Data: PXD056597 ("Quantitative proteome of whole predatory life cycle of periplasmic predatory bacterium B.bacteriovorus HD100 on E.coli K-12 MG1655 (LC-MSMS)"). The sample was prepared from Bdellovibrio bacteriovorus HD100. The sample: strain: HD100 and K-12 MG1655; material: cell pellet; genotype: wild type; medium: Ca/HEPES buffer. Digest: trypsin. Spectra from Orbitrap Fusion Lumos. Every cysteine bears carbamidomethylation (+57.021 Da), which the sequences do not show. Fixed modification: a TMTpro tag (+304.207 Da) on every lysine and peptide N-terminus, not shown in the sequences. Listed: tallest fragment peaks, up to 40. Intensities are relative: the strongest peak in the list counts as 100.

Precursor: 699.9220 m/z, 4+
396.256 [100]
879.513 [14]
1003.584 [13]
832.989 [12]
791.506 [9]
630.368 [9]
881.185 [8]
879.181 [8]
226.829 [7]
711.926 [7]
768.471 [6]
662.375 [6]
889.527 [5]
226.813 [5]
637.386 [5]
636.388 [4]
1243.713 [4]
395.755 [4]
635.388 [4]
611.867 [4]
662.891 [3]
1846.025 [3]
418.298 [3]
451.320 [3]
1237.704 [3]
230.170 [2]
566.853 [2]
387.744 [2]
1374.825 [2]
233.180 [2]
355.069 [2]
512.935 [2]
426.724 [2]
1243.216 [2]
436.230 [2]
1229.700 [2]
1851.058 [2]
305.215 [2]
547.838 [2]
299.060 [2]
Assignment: LEDKQTVLEIIDPSKR, probability 99%
PTMs: only the fixed ones; Theoretical neutral mass: 2795.6578 Da; Precursor mass error: +0.4 ppm; Share of listed intensity explained: 61%; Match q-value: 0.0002; Protein: Lon protease (lon, Q6MH16); Position in protein: 175-190; Organism: Bdellovibrio bacteriovorus; Neutral mass: 2795.659 Da; Order not fixed by the main ion series: E2-K4, T6-V7, I11-D12, P13-R16
Peak assignments:
| m/z | ion |
|---|---|
| 305.22 | tag ion |
| 387.74 | y4-NH3++ |
| 396.26 | y4++ |
| 418.30 | b1 |
| 547.84 | b4++ |
| 566.85 | y7++ |
| 611.87 | b5++ |
| 711.93 | b7++ |
| 768.47 | b8++ |
| 791.51 | y4 |
| 832.99 | b9++ |
| 889.53 | b10++ |
| 1003.58 | b12++ |
| 1374.83 | y9 |